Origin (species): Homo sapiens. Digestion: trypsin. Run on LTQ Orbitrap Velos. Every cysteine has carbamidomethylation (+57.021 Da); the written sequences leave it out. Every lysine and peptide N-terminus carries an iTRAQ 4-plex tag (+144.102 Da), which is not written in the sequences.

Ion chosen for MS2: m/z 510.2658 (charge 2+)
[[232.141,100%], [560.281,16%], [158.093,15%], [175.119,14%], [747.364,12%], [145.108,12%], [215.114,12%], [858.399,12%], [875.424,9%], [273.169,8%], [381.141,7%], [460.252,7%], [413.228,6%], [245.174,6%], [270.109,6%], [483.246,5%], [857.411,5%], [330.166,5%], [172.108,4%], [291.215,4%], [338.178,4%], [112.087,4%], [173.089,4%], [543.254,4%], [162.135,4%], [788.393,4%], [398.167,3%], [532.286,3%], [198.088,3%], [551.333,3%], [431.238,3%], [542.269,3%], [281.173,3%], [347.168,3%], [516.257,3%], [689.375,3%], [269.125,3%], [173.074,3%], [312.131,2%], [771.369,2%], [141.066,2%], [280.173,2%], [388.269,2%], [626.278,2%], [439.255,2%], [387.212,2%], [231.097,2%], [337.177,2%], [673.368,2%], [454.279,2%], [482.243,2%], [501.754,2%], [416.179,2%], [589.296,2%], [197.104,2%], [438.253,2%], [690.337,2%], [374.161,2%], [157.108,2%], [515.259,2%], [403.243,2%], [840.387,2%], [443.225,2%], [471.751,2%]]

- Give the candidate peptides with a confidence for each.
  {"QGTEIDGR": 0.99}

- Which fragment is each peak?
  175.119 (y1), 232.141 (y2), 347.168 (y3), 460.252 (y4), 589.296 (y5), 690.337 (y6), 747.364 (y7), 273.169 (b1), 431.238 (b3), 560.281 (b4), 673.368 (b5), 788.393 (b6), 157.108 (y1-18), 158.093 (y1-17), 215.114 (y2-17), 443.225 (y4-17), 413.228 (b3-18), 542.269 (b4-18), 543.254 (b4-17), 771.369 (b6-17), 245.174 (a1), 403.243 (a3), 532.286 (a4), 501.754 (precursor-17(2+)), 231.097 (internal TE), 112.087 (immonium R-17), 145.108 (tag ion)